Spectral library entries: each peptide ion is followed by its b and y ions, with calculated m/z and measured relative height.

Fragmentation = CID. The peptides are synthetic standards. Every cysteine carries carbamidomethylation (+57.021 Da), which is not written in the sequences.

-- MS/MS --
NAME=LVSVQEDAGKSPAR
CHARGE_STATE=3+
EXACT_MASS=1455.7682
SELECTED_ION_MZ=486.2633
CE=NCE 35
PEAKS
172.1080/2 = y_3++
175.1190/13 = y_1+
213.1598/999 = b_2+
215.6241/16 = y_4++
246.1561/4 = y_2+
279.6715/4 = y_5++
300.1918/93 = b_3+
308.1823/23 = y_6++
343.2088/32 = y_3+
343.7008/379 = y_7++
399.2602/40 = b_4+
401.2143/83 = y_8++
430.2408/108 = y_4+
465.7356/179 = y_9++
514.2745/13 = b_10++
527.3188/25 = b_5+
557.7906/8 = b_11++
558.3358/9 = y_5+
579.2991/271 = y_11++
606.3170/5 = b_12++
615.3573/26 = y_6+
641.8355/12 = b_13++
656.3614/22 = b_6+
672.3493/289 = y_13++
686.3944/28 = y_7+
771.3883/34 = b_7+
801.4213/16 = y_8+
842.4254/8 = b_8+
899.4469/3 = b_9+
930.4639/4 = y_9+
1027.5419/2 = b_10+
1058.5225/3 = y_10+
1157.5909/1 = y_11+

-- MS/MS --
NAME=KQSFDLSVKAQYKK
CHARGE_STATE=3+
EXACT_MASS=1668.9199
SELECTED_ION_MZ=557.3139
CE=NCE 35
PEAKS
172.6001/1 = b_3++
246.1343/2 = b_4++
257.1608/19 = b_2+
275.2078/13 = y_2+
319.1870/8 = y_5++
344.1928/5 = b_3+
383.2345/34 = y_6++
403.7058/8 = b_7++
432.7687/32 = y_7++
438.2711/20 = y_3+
476.2847/28 = y_8++
491.2613/38 = b_4+
517.2875/8 = b_9++
532.8268/415 = y_9++
552.8060/5 = b_10++
566.3297/14 = y_4+
590.3402/35 = y_10++
606.2882/219 = b_5+
616.8353/9 = b_11++
637.3668/136 = y_5+
663.8745/25 = y_11++
698.3670/158 = b_12++
707.3904/254 = y_12++
719.3723/37 = b_6+
762.4145/999 = b_13++
765.4617/86 = y_6+
771.4197/720 = y_13++
806.4043/36 = b_7+
864.5302/21 = y_7+
905.4727/72 = b_8+
951.5622/20 = y_8+
1033.5676/15 = b_9+
1064.6462/9 = y_9+
1104.6047/7 = b_10+
1179.6732/6 = y_10+
1232.6633/10 = b_11+
1326.7416/1 = y_11+
1395.7267/5 = b_12+
1413.7737/1 = y_12+

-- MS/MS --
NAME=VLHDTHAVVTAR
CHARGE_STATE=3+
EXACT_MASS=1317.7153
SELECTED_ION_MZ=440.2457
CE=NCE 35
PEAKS
175.1190/13 = y_1+
213.1598/55 = b_2+
223.6397/7 = y_4++
233.1264/1 = b_4++
246.1561/30 = y_2+
273.1739/4 = y_5++
308.6925/15 = y_6++
347.2037/84 = y_3+
350.2187/49 = b_3+
352.1797/146 = b_6++
377.2219/21 = y_7++
387.6983/243 = b_7++
427.7458/251 = y_8++
446.2722/221 = y_4+
465.2456/145 = b_4+
485.2592/166 = y_9++
486.7667/45 = b_9++
537.2905/10 = b_10++
545.3406/232 = y_5+
553.7887/999 = y_10++
566.2933/6 = b_5+
572.8091/4 = b_11++
610.3307/91 = y_11++
616.3777/142 = y_6+
703.3522/31 = b_6+
753.4366/7 = y_7+
774.3893/21 = b_7+
854.4843/20 = y_8+
873.4577/4 = b_8+
969.5112/4 = y_9+
972.5261/1 = b_9+

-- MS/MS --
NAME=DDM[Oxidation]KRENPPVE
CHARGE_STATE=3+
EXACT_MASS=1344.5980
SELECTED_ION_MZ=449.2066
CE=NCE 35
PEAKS
148.0604/999 = y_1+
231.0612/8 = b_2+
247.1288/34 = y_2+
344.1816/20 = y_3+
378.0966/8 = b_3+
396.1713/18 = b_6++
441.2344/67 = y_4+
453.1927/40 = b_7++
484.7616/56 = y_8++
501.7191/246 = b_8++
506.1915/11 = b_4+
550.2455/492 = b_9++
555.2773/11 = y_5+
558.2793/33 = y_9++
615.7928/4 = y_10++
662.2927/3 = b_5+
791.3352/4 = b_6+
840.4210/1 = y_7+
905.3782/4 = b_7+
968.5160/1 = y_8+